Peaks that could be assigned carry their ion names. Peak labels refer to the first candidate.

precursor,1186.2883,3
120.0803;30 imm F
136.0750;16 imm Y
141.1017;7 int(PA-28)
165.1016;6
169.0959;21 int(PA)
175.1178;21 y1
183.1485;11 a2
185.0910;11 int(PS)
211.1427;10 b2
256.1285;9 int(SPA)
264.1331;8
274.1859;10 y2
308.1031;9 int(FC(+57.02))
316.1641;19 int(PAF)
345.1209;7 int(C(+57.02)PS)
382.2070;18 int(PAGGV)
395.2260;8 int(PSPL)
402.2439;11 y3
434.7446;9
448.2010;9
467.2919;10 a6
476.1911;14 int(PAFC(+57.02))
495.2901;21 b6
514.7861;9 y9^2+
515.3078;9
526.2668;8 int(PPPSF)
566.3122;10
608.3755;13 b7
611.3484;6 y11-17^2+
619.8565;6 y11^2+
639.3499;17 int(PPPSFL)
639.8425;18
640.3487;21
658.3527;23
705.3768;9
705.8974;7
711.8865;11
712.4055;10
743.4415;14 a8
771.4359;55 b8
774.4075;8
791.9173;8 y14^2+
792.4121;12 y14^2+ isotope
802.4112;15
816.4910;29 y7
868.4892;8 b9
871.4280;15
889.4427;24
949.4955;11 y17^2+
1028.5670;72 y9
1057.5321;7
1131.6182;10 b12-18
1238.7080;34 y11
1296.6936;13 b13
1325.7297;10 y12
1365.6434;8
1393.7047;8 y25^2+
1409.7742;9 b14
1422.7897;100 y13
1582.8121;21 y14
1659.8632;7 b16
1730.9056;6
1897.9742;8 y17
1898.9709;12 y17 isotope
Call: LPAGGVLYPPPSFLYSPAFC(+57.02)PSPLPDTSLLQVR
Posterior probability: 99%
Calculated monoisotopic mass: 3555.8476 Da; Backbone bonds with an ion: 17 of 32

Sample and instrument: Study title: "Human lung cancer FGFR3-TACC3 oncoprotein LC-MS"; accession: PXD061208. Material from Homo sapiens was analysed. RIPA lysis, anti-FLAG M2 bead immunoprecipitation, FASP trypsin digestion; nanoLC (C18, 60 min gradient) on Orbitrap Exploris 480 with FAIMS (-40/-60 V), DDA HCD, label-free. Recorded for this sample: strain: A549; material: cell lysate immunoprecipitate; extract: anti-FLAG immunoprecipitation. Protein digestion was performed with trypsin. Setup: Orbitrap Exploris 480, HCD.